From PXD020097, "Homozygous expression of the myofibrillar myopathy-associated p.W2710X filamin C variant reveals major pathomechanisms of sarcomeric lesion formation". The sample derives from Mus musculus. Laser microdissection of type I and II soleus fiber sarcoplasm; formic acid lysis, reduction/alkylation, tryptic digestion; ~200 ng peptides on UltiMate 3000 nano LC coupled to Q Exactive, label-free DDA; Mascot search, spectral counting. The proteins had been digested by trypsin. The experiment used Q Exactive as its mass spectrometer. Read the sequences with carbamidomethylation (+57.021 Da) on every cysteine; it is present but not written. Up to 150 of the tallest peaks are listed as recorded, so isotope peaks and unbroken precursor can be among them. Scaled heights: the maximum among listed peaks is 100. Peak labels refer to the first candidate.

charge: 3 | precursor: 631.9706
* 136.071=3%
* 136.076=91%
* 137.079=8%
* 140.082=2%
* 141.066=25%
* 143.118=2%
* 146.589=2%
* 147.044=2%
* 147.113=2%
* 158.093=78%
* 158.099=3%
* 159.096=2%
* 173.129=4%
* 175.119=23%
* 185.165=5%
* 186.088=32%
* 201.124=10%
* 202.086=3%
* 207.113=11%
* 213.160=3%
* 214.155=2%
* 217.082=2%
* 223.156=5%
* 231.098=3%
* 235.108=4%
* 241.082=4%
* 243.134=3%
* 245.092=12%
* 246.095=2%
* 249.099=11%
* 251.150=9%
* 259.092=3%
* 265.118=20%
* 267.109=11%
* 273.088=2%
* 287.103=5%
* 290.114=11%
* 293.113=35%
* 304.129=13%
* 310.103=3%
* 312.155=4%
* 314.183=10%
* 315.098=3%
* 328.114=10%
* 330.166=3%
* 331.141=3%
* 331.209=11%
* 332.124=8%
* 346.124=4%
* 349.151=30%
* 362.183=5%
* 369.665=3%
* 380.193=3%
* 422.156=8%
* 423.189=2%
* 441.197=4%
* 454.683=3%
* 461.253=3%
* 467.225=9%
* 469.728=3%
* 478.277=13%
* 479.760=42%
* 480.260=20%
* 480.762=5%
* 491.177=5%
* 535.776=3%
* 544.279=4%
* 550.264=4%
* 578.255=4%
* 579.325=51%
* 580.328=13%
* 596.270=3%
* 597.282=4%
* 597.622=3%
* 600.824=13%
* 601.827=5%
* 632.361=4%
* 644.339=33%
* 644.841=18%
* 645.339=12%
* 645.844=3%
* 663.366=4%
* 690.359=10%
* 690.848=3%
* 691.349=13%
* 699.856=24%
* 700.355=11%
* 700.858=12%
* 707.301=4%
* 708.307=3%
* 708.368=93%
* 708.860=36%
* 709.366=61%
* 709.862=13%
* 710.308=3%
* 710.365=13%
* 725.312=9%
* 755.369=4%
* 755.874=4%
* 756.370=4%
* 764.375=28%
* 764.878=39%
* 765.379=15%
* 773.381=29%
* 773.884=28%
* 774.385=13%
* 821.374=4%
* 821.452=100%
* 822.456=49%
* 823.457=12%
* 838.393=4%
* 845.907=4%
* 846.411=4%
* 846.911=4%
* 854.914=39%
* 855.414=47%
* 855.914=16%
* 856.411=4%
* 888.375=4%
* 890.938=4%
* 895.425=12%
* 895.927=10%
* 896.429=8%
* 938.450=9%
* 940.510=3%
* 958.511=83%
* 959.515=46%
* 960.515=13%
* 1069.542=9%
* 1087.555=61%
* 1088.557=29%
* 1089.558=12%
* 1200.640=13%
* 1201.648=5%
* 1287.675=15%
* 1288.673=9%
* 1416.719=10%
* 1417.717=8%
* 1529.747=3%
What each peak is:
136.076: immonium Y
137.079: immonium Y isotope
158.093: a2+
159.096: a2+ isotope
173.129: int SL-CO
175.119: y1+
186.088: b2+
201.124: int SL
207.113: int AY-CO
217.082: int ES
223.156: int HL-CO
231.098: int ET
235.108: int AY
241.082: int EE-H2O
243.134: int LE
249.099: int EH-H2O
251.150: int HL
259.092: int EE
265.118: int YE-CO
267.109: int EH
293.113: int YE
312.155: int ESL-H2O
314.183: y2-NH3+
328.114: int EES-H2O
330.166: int ESL
331.141: b3-H2O+
331.209: y2+
332.124: b3-NH3+
346.124: int EES
349.151: b3+
362.183: int LEH-H2O
380.193: int LEH
422.156: int YEE
461.253: y3-NH3+
467.225: int SLEH
478.277: y3+
479.760: y7++
480.260: y7++ isotope
480.762: y7++ 2nd isotope
544.279: y8++
579.325: y4+
580.328: y4+ isotope
600.824: y9++
644.339: y10++
644.841: y10++ isotope
645.339: y10++ 2nd isotope
645.844: y10++ 3rd isotope
690.359: y5-H2O+
699.856: y11-H2O++
700.355: y11-H2O++ isotope
700.858: y11-H2O++ 2nd isotope
708.368: y5+
708.860: y11++
709.366: y11++ isotope
709.862: y11++ 2nd isotope
710.365: y11++ 3rd isotope
764.375: y12-H2O++
764.878: y12-H2O++ isotope
765.379: y12-H2O++ 2nd isotope
773.381: y12++
773.884: y12++ isotope
774.385: y12++ 2nd isotope
821.452: y6+
822.456: y6+ isotope
823.457: y6+ 2nd isotope
845.907: y13-H2O++
846.411: y13-H2O++ isotope
846.911: y13-H2O++ 2nd isotope
854.914: y13++
855.414: y13++ isotope
855.914: y13++ 2nd isotope
856.411: y13++ 3rd isotope
958.511: y7+
959.515: y7+ isotope
960.515: y7+ 2nd isotope
1069.542: y8-H2O+
1087.555: y8+
1088.557: y8+ isotope
1089.558: y8+ 2nd isotope
1200.640: y9+
1201.648: y9+ isotope
1287.675: y10+
1288.673: y10+ isotope
1416.719: y11+
1417.717: y11+ isotope
Top hit: NAYEESLEHLETFK(fo)R, highly likely
Modifications: formylation on K14; Monoisotopic mass: 1892.8905 Da; Precursor error: -0.3 ppm; Matched intensity: 86%; Backbone bonds with an ion: 13 of 14